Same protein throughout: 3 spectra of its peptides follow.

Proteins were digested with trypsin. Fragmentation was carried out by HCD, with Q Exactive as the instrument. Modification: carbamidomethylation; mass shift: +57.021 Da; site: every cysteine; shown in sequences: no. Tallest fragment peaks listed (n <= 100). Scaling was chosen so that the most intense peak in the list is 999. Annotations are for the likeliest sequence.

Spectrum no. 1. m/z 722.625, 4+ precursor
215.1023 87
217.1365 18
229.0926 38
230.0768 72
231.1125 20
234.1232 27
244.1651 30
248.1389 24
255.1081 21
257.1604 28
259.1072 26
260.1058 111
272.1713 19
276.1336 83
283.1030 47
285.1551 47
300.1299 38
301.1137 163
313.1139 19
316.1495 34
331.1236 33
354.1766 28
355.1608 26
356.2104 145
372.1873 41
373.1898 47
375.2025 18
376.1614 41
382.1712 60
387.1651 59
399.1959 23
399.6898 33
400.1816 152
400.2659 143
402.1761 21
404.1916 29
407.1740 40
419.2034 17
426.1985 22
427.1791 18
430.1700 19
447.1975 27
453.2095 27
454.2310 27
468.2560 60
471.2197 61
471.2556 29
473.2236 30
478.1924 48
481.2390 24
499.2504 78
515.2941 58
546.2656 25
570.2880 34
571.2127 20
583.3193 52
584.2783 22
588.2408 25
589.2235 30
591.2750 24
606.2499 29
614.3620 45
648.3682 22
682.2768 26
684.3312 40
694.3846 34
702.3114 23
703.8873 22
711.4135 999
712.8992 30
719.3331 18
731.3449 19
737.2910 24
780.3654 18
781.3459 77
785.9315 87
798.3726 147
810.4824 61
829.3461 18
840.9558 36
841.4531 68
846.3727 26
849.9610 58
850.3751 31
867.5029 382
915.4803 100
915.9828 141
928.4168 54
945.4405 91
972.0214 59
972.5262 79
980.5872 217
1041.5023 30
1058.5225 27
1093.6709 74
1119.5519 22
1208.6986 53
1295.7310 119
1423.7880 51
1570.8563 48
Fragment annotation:
ion	m/z
y_2+	244.1651
y_3+	400.2659
y_4+	515.2941
y_5+	614.3620
y_6+	711.4135
y_6++	356.2104
y_7+	810.4824
y_8+	867.5029
y_9+	980.5872
y_10+	1093.6709
y_11+	1208.6986
y_12+	1295.7310
y_12++	648.3682
y_13+	1423.7880
y_14+	1570.8563
y_14++	785.9315
y_15++	849.9610
y_16++	915.4803
y_17++	972.0214
b_2+	215.1023
b_5+	400.1816
b_6+	499.2504
b_7+	570.2880
b_8+	684.3312
b_9+	798.3726
b_10+	945.4405
b_11+	1058.5225
y_6-NH3+	694.3846
y_13-NH3++	703.8873
y_15-H2O++	840.9558
y_15-NH3++	841.4531
b_5-H2O+	382.1712
b_6-H2O+	481.2390
b_9-H2O+	780.3654
b_9-NH3+	781.3459
b_10-NH3+	928.4168
b_11-NH3+	1041.5023
a_5+	372.1873
a_6+	471.2556
int(NN)	229.0926
int(DGG)	230.0768
int(QF-CO)	248.1389
int(MQ)	260.1058
int(QF)	276.1336
int(VAN)	285.1551
int(ANN)	300.1299
int(DGGA)	301.1137
int(QSD-H2O)	313.1139
int(SDI)	316.1495
int(QSD)	331.1236
int(LMQ)	373.1898
int(NFL)	375.2025
int(NNF)	376.1614
int(VANN)	399.1959
int(QFQ)	404.1916
int(MQF)	407.1740
int(ANNF)	447.1975
int(PVDR)	468.2560
int(FQSD)	478.1924
y_16++ iso1	915.9828
y_17++ iso1	972.5262
Best match: VDGGAVANNFLMQFQSDILGVPVDRPK - firm, 99%

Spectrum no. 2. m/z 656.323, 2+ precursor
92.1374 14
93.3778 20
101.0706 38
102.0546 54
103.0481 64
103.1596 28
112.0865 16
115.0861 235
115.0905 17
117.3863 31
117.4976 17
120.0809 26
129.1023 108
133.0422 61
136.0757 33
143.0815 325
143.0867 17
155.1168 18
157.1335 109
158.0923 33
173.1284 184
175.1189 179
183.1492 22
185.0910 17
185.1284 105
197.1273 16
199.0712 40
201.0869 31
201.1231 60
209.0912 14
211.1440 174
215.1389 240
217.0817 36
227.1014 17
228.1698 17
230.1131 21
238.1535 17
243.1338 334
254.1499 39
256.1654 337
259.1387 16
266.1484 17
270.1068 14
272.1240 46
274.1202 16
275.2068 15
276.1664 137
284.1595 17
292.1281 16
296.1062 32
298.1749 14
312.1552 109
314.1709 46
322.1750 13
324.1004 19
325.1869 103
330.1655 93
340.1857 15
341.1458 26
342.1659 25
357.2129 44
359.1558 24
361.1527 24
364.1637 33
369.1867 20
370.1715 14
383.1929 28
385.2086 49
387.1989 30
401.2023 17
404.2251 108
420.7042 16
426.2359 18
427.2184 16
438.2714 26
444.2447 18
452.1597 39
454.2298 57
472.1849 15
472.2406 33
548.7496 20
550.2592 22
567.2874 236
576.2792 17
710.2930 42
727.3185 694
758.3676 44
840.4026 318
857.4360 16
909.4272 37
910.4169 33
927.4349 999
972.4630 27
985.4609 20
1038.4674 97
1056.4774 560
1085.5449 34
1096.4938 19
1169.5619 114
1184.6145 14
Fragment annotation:
ion	m/z
y_1+	175.1189
y_2+	276.1664
y_3+	404.2251
y_4+	567.2874
y_5+	727.3185
y_5++	364.1637
y_6+	840.4026
y_6++	420.7042
y_7+	927.4349
y_8+	1056.4774
y_9+	1169.5619
b_2+	143.0815
b_3+	256.1654
b_4+	385.2086
b_5+	472.2406
y_1-NH3+	158.0923
y_2-NH3+	259.1387
y_3-NH3+	387.1989
y_4-NH3+	550.2592
y_5-NH3+	710.2930
y_7-H2O+	909.4272
y_7-NH3+	910.4169
y_8-H2O+	1038.4674
y_9-H2O++	576.2792
b_3-H2O+	238.1535
b_5-H2O+	454.2298
a_2+	115.0861
a_3+	228.1698
a_4+	357.2129
a_5+	444.2447
int(AL-CO)	157.1335
int(SI-CO)	173.1284
int(AL)	185.1284
int(ES-H2O)	199.0712
int(SI)	201.1231
int(LE-CO)	215.1389
int(ES)	217.0817
int(QT)	230.1131
int(LE)	243.1338
int(IC)	274.1202
int(YQ)	292.1281
int(CY-CO)	296.1062
int(LES-H2O)	312.1552
int(ALE)	314.1709
int(CY)	324.1004
int(LES)	330.1655
int(SIC)	361.1527
int(ALES)	401.2023
int(CYQ)	452.1597
Imm-Q	101.0706
Imm-E	102.0546
Imm-R-NH3	112.0865
Imm-C(cam)	133.0422
Imm-Y	136.0757
Best match: AALESICYQTR - firm, 99%

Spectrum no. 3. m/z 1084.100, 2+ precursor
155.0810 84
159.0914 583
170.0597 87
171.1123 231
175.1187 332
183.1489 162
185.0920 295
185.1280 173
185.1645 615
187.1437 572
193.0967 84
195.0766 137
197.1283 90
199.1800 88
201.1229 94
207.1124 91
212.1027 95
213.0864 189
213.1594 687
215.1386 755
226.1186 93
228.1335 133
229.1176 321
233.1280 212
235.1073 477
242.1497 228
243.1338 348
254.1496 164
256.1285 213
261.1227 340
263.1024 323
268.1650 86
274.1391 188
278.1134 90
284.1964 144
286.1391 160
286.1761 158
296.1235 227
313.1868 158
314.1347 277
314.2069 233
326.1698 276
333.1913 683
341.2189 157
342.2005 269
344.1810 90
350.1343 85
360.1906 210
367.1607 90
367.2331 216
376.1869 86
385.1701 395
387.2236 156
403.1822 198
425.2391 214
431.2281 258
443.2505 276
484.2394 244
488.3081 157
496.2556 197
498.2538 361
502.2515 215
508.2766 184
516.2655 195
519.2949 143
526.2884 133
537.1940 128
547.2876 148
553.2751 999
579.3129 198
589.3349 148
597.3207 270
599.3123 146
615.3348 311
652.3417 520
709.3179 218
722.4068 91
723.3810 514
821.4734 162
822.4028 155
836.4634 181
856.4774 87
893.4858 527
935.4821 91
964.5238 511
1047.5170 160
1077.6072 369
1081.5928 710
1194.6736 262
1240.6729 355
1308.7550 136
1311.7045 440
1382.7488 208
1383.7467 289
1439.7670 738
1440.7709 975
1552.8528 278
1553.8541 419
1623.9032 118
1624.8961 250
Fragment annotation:
ion	m/z
y_2+	333.1913
y_3+	496.2556
y_4+	553.2751
y_5+	652.3417
y_6+	723.3810
y_7+	836.4634
y_8+	893.4858
y_9+	964.5238
y_10+	1077.6072
y_11+	1240.6729
y_12+	1311.7045
y_13+	1382.7488
y_14+	1439.7670
y_15+	1552.8528
y_16+	1623.9032
b_2+	213.1594
b_3+	342.2005
b_4+	443.2505
b_6+	615.3348
b_9+	856.4774
b_4-H2O+	425.2391
b_5-H2O+	526.2884
b_6-H2O+	597.3207
a_2+	185.1645
a_3+	314.2069
int(AVG)	228.1335
int(ALG)	242.1497
int(TTA-H2O)	256.1285
int(TAL-H2O)	268.1650
int(TTA)	274.1391
int(LAV)	284.1964
int(TAL)	286.1761
int(ALGA)	313.1868
int(IET-H2O)	326.1698
int(GLAV)	341.2189
int(IET)	344.1810
int(TTAL)	387.2236
int(ETTA)	403.1822
Imm-W	159.0914
y_13+ iso1	1383.7467
y_14+ iso1	1440.7709
y_15+ iso1	1553.8541
Best match: VIETTALGAAYLAGLAVGYWK - good, 90%

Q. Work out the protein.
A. Glycerol kinase (glpK, F4LVR2, Tepidanaerobacter acetatoxydans).

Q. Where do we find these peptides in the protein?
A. AALESICYQTR (377-387), VDGGAVANNFLMQFQSDILGVPVDRPK (406-432), VIETTALGAAYLAGLAVGYWK (433-453).

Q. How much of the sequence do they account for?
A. Coverage by residue: 59 of 497 (12%).